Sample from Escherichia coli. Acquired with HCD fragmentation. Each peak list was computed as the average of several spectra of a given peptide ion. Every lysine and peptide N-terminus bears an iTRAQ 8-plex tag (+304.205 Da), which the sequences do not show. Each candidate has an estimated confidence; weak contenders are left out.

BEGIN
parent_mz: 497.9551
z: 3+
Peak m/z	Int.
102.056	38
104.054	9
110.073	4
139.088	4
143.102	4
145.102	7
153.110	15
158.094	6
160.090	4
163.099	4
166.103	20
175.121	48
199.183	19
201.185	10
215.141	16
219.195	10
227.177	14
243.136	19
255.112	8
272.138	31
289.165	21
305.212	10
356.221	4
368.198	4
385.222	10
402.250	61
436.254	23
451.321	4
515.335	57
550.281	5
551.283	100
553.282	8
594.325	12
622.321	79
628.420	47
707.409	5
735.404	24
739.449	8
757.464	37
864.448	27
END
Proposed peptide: MDALELLINR (firm)
Chemical formula: C58[13C]7H114N17[15N]O19S | Theoretical neutral mass: 1490.8434 Da | Intensity explained: 87% | Organism: Escherichia coli | Order not fixed by the main ion series: none
Assignments:
- b2, 551.283
- b3, 622.321
- y3, 402.250
- y4, 515.335
- y1, 175.121
- y5, 628.420
- imm. E, 102.056
- y6, 757.464
- y2-17, 272.138
- b5, 864.448
- b4, 735.404
- b1, 436.254
- y2, 289.165
- internal LE, 243.136
- internal LL-28, 199.183
- internal LE-28, 215.141
- internal LL, 227.177
- a3, 594.325
- whole tag, 305.212
- y3-17, 385.222
- imm. M, 104.054
- y6-18, 739.449
- y1-17, 158.094
- a4, 707.409
- internal LEL, 356.221